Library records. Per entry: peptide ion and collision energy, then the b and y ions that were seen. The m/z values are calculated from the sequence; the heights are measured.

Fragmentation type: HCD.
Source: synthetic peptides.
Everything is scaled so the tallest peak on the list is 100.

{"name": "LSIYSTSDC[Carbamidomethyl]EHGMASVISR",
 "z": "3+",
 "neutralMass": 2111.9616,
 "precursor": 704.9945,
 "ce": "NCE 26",
 "peak_list": {"1000.446": [22.0, "y18^2"],"956.930": [29.0, "y17^2"],"900.388": [100.0, "y16^2"],"820.435": [8.0, "y8"],"818.856": [94.0, "y15^2"],"775.340": [31.0, "y14^2"],"724.816": [19.0, "y13^2"],"681.300": [6.0, "y12^2"],"632.373": [3.0, "y6"],"623.787": [5.0, "y11^2"],"477.271": [2.0, "b4"],"314.207": [5.0, "b3"],"262.151": [2.0, "y2"],"201.123": [14.0, "b2"],"175.119": [2.0, "y1"]}}

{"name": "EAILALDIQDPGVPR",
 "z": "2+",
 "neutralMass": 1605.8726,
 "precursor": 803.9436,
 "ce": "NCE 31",
 "peak_list": {"1293.716": [13.0, "y12"],"1180.632": [29.0, "y11"],"1109.595": [33.0, "y10"],"996.511": [35.0, "y9"],"881.484": [20.0, "y8"],"839.487": [2.0, "b8"],"768.400": [14.0, "y7"],"726.403": [5.0, "b7"],"640.341": [9.0, "y6"],"611.376": [3.0, "b6"],"525.314": [100.0, "y5"],"498.292": [12.0, "b5"],"428.262": [2.0, "y4"],"427.255": [8.0, "b4"],"314.171": [28.0, "b3"],"272.172": [25.0, "y2"],"201.087": [28.0, "b2"],"175.119": [3.0, "y1"]}}

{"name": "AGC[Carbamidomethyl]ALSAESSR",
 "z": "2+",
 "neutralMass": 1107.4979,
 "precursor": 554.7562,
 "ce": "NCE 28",
 "peak_list": {"980.447": [2.0, "y9"],"820.416": [40.0, "y8"],"749.379": [57.0, "y7"],"636.295": [100.0, "y6"],"631.287": [1.0, "b7"],"560.250": [4.0, "b6"],"549.263": [27.0, "y5"],"519.238": [2.0, "y10^2"],"490.727": [18.0, "y9^2"],"478.226": [12.0, "y4"],"473.218": [14.0, "b5"],"360.134": [22.0, "b4"],"349.183": [9.0, "y3"],"289.096": [33.0, "b3"],"262.151": [2.0, "y2"],"175.119": [1.0, "y1"],"129.066": [2.0, "b2"]}}

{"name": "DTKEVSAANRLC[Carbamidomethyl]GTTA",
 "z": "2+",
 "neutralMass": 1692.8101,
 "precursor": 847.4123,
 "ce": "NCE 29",
 "peak_list": {"1349.648": [30.4, "y13"],"1220.605": [47.8, "y12"],"1185.622": [6.5, "b11"],"1121.537": [100.0, "y11"],"1072.538": [4.3, "b10"],"1034.505": [30.4, "y10"],"963.468": [30.4, "y9"],"892.431": [17.4, "y8"],"802.888": [10.9, "b15^2"],"802.394": [4.3, "b8"],"789.899": [28.3, "y15^2"],"778.388": [6.5, "y7"],"752.365": [15.2, "b14^2"],"739.375": [30.4, "y14^2"],"731.357": [6.5, "b7"],"701.841": [4.3, "b13^2"],"673.330": [10.9, "b12^2"],"660.320": [6.5, "b6"],"622.286": [4.3, "y6"],"573.288": [32.6, "b5"],"509.202": [8.7, "y5"],"474.219": [56.5, "b4"],"345.177": [13.0, "b3"],"217.082": [4.3, "b2"],"191.103": [8.7, "y2"]}}

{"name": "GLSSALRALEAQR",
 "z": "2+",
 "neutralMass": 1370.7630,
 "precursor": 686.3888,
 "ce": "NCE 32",
 "peak_list": {"1197.659": [36.0, "b12"],"1069.600": [20.0, "b11"],"998.563": [72.0, "b10"],"869.520": [16.0, "b9"],"756.436": [7.0, "b8"],"687.378": [100.0, "y6"],"685.399": [23.0, "b7"],"657.878": [2.0, "y12^2"],"616.341": [19.0, "y5"],"601.336": [9.0, "y11^2"],"557.820": [10.0, "y10^2"],"529.298": [5.0, "b6"],"514.304": [5.0, "y9^2"],"503.257": [15.0, "y4"],"478.785": [5.0, "y8^2"],"416.214": [9.0, "b5"],"374.215": [82.0, "y3"],"345.177": [2.0, "b4"],"303.178": [7.0, "y2"],"258.145": [10.0, "b3"],"175.119": [72.0, "y1"],"171.113": [19.0, "b2"]}}

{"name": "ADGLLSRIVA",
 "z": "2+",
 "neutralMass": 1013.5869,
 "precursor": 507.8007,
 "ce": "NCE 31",
 "peak_list": {"943.557": [5.0, "y9"],"925.547": [3.0, "b9"],"828.530": [29.0, "y8"],"826.478": [21.0, "b8"],"771.509": [7.0, "y7"],"713.394": [16.0, "b7"],"658.425": [100.0, "y6"],"545.341": [55.0, "y5"],"458.309": [6.0, "y4"],"413.743": [2.0, "b8^2"],"357.177": [7.0, "b4"],"329.716": [1.0, "y6^2"],"244.093": [39.0, "b3"],"189.123": [10.0, "y2"],"187.071": [21.0, "b2"]}}

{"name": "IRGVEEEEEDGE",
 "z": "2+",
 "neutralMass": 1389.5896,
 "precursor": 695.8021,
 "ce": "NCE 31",
 "peak_list": {"1277.513": [3.0, "y11"],"1243.544": [31.0, "b11"],"1186.522": [73.0, "b10"],"1071.495": [79.0, "b9"],"942.453": [96.0, "b8"],"836.279": [2.0, "y7"],"813.410": [87.0, "b7"],"707.237": [3.0, "y6"],"684.367": [59.0, "b6"],"622.276": [3.0, "b11^2"],"593.765": [12.0, "b10^2"],"578.194": [6.0, "y5"],"555.325": [51.0, "b5"],"536.251": [6.0, "b9^2"],"471.730": [15.0, "b8^2"],"449.151": [12.0, "y4"],"426.282": [34.0, "b4"],"407.209": [9.0, "b7^2"],"342.687": [2.0, "b6^2"],"327.214": [3.0, "b3"],"320.109": [39.0, "y3"],"270.192": [14.0, "b2"],"205.082": [100.0, "y2"],"148.060": [75.0, "y1"]}}

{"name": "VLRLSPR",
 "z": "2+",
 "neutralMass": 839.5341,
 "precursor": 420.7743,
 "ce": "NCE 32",
 "peak_list": {"666.430": [7.5, "b6"],"569.377": [88.8, "b5"],"482.345": [10.0, "b4"],"472.288": [100.0, "y4"],"371.240": [23.8, "y6^2"],"369.261": [36.3, "b3"],"359.204": [33.7, "y3"],"314.698": [20.0, "y5^2"],"272.172": [21.3, "y2"],"213.160": [27.5, "b2"],"175.119": [52.5, "y1"]}}

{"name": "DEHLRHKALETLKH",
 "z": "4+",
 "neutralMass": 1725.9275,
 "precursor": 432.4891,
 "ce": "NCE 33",
 "peak_list": {"788.380": [1.0, "b6"],"722.389": [2.0, "b12^2"],"665.847": [3.0, "b11^2"],"651.321": [2.0, "b5"],"627.346": [3.0, "y5"],"615.323": [4.0, "b10^2"],"550.802": [4.0, "b9^2"],"498.303": [10.0, "y4"],"494.960": [10.0, "y12^3"],"494.260": [8.0, "b8^2"],"470.285": [2.0, "y8^2"],"458.741": [8.0, "b7^2"],"449.274": [7.0, "y11^3"],"411.579": [3.0, "y10^3"],"410.551": [3.0, "b10^3"],"406.237": [4.0, "y7^2"],"397.256": [7.0, "y3"],"394.694": [1.0, "b6^2"],"382.136": [8.0, "b3"],"370.719": [2.0, "y6^2"],"367.537": [3.0, "b9^3"],"359.545": [1.0, "y9^3"],"329.842": [2.0, "b8^3"],"326.164": [5.0, "b5^2"],"314.177": [1.0, "y5^2"],"313.859": [3.0, "y8^3"],"284.172": [11.0, "y2"],"249.655": [13.0, "y4^2"],"245.077": [4.0, "b2"],"199.132": [2.0, "y3^2"],"156.077": [100.0, "y1"]}}

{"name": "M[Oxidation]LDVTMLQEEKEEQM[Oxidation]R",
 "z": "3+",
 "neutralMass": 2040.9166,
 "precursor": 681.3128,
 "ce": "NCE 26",
 "peak_list": {"1094.478": [3.0, "y8"],"965.436": [1.0, "y7"],"948.453": [12.0, "b8"],"947.948": [18.0, "y15^2"],"891.406": [100.0, "y14^2"],"836.393": [2.0, "y6"],"833.892": [32.0, "y13^2"],"784.358": [55.0, "y12^2"],"733.834": [19.0, "y11^2"],"708.298": [3.0, "y5"],"668.314": [12.0, "y10^2"],"611.772": [6.0, "y9^2"],"579.255": [2.0, "y4"],"576.270": [1.0, "b5"],"547.743": [1.0, "y8^2"],"483.221": [2.0, "y7^2"],"475.222": [7.0, "b4"],"376.154": [15.0, "b3"],"261.127": [25.0, "b2"]}}

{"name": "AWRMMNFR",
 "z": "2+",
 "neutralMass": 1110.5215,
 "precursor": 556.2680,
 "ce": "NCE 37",
 "peak_list": {"937.417": [11.6, "b7"],"790.349": [27.9, "b6"],"698.311": [65.1, "y5"],"567.271": [25.6, "y4"],"520.750": [9.3, "y7^2"],"427.710": [9.3, "y6^2"],"414.225": [18.6, "b3"],"258.124": [20.9, "b2"],"175.119": [100.0, "y1"]}}

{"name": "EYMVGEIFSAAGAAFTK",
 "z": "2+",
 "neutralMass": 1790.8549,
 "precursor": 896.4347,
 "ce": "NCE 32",
 "peak_list": {"1368.716": [17.0, "y14"],"1269.647": [64.0, "y13"],"1212.626": [14.0, "y12"],"1083.583": [22.0, "y11"],"970.499": [45.0, "y10"],"823.431": [36.0, "y9"],"736.399": [17.0, "y8"],"665.362": [20.0, "y7"],"594.325": [31.0, "y6"],"537.303": [12.0, "y5"],"466.266": [22.0, "y4"],"424.154": [22.0, "b3"],"395.229": [14.0, "y3"],"293.113": [100.0, "b2"],"248.160": [10.0, "y2"],"147.113": [45.0, "y1"]}}

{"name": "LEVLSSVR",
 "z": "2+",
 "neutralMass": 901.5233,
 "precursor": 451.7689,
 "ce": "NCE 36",
 "peak_list": {"789.446": [33.0, "y7"],"660.404": [100.0, "y6"],"561.336": [67.0, "y5"],"448.251": [55.0, "y4"],"361.219": [9.0, "y3"],"342.202": [7.0, "b3"],"274.187": [4.0, "y2"],"243.134": [78.0, "b2"],"175.119": [26.0, "y1"]}}